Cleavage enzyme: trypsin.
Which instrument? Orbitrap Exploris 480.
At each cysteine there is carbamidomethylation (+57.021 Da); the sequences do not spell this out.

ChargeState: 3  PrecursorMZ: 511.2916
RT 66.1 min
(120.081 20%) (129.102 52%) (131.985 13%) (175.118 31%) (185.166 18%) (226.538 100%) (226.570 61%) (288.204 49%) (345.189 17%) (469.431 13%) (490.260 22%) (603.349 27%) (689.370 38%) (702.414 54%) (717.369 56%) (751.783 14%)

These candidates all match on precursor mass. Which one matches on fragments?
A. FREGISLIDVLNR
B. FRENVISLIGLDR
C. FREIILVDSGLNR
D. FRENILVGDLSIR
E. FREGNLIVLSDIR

E: FREGNLIVLSDIR.

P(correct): 99%
Interpreted peaks: 120.08 is imm. F; 175.12 is y1; 288.20 is y2; 490.26 is y4; 603.35 is y5; 689.37 is a6; 702.41 is y6; 717.37 is b6